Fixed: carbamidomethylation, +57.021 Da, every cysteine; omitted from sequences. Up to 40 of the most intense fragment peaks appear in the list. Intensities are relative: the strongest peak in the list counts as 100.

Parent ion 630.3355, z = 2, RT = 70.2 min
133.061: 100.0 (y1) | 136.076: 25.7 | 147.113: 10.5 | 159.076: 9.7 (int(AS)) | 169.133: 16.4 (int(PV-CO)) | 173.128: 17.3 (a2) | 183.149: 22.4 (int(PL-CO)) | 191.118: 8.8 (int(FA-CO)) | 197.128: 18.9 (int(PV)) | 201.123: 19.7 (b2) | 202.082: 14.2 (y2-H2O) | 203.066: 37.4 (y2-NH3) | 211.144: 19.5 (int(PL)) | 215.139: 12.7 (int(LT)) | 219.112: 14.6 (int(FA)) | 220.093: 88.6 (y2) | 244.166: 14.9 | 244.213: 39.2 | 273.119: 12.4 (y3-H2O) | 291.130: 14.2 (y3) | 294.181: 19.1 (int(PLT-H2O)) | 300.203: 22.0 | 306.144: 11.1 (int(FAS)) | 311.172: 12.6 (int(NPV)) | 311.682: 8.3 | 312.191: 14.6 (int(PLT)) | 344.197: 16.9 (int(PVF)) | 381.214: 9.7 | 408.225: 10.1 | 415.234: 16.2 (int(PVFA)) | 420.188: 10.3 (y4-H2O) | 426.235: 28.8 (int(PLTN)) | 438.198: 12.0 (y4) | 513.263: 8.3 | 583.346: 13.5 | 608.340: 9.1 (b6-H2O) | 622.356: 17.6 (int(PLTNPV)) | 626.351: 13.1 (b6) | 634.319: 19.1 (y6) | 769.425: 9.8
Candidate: ISPLTNPVFASN
Confidence: firm
Modifications: none; Calculated monoisotopic mass: 1258.6558 Da; Precursor error: +0.6 ppm; Bond coverage: 6 of 11; Protein match: Serine-threonine kinase receptor-associated protein (EHI_118720, C4LYM0); Protein positions: 316-327; Taxon: Entamoeba histolytica; Order not fixed by the main ion series: I1-S2, P3-N6, P7-V8

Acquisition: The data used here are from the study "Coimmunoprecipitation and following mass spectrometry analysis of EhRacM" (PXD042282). The sample is from Entamoeba histolytica HM-1:IMSS. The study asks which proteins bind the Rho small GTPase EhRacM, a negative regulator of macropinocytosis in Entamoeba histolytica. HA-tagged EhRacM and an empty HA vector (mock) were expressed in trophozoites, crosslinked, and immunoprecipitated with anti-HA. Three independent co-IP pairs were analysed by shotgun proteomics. Conditions of this sample: strain: HM-1:IMSS; material: trophozoites; genotype: empty vector (pEhEx-HA mock); treatment: DSP crosslinking; medium: BIS medium; extract: anti-HA co-immunoprecipitation eluate. The digest was prepared with trypsin. Note that the instrument was Orbitrap Fusion Lumos.